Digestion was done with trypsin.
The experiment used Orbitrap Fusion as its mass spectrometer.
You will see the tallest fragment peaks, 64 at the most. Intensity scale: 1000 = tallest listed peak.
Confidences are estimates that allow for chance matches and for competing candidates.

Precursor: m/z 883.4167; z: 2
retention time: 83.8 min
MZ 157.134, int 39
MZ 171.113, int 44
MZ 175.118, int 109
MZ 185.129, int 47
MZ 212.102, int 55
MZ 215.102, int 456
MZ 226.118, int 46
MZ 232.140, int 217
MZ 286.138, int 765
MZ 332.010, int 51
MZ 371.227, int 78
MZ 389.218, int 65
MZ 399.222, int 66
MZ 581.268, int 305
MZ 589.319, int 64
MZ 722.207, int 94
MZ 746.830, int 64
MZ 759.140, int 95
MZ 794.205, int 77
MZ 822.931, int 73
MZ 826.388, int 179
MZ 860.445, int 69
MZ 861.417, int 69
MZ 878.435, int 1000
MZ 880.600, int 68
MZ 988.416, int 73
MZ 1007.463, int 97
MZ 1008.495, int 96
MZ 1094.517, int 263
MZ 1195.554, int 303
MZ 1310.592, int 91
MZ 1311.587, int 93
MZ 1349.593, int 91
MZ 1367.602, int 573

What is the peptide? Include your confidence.
VDALGDTSEPTVGYEGR [99%]

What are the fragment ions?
{"y8": 878.435, "b3": 286.138, "y13": 1367.602, "b2": 215.102, "y5": 581.268, "y11": 1195.554, "y10": 1094.517, "y2": 232.140, "y1": 175.118, "y12 iso1": 1311.587, "y13-H2O": 1349.593, "y12": 1310.592, "a4": 371.227, "b4": 399.222, "AL internal": 185.129, "LG internal": 171.113, "AL-CO internal": 157.134}